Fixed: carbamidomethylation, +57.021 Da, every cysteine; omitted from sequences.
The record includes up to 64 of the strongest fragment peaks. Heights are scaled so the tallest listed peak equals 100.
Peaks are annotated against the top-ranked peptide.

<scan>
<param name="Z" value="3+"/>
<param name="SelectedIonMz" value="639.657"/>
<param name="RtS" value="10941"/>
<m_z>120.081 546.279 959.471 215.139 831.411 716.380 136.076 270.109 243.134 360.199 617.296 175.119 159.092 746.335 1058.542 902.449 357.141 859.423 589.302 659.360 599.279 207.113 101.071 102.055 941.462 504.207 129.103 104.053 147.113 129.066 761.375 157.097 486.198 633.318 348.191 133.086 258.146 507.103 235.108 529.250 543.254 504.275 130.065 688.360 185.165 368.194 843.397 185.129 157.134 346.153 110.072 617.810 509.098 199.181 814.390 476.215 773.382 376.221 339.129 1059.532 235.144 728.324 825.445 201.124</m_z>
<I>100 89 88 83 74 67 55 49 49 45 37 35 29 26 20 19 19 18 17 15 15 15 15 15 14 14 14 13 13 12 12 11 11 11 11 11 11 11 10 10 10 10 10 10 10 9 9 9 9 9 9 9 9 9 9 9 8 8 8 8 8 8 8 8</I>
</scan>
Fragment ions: y1 +R (175.119), y3 +GQ (360.199), y4 +W (546.279), y5 +I (659.360), y6 +G (716.380), y7 +N[+0.9840] (831.411), y8 +A (902.449), y9 +G (959.471), y10 +V (1058.542), b2 +LE (243.134), b7 (746.335), b8 +L (859.423), y4-NH3 (529.250), y7-NH3 (814.390), b7-H2O (728.324), a2 (215.139), int. GA (129.066), int. VG-CO (129.103), int. VG (157.097), int. SF-CO (207.113), int. SF (235.108), int. PGD (270.109), int. SFL (348.191), int. PGDS (357.141), int. PGDSF (504.207), int. PGDSFL (617.296), imm Q (101.071), imm E (102.055), imm F (120.081), imm W (159.092)
Candidates, best first:
1) LEPGDSFLVGAN[+0.9840]GIWGQR (confidence 0.99)
PTMs: deamidation on N12
Chemical formula: C86H129N23O27
Monoisotopic mass: 1915.9428 Da
Protein: Alanine--glyoxylate aminotransferase (AGXT, P21549)
Position in protein: 94-111
Organism: Homo sapiens
Order not shown by the fragments: L1-E2, P3-F7, G16-Q17

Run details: Organism of origin: Homo sapiens. Conditions of this sample: method: Q Exactive, LC-MS/MS. Dissociation method: HCD.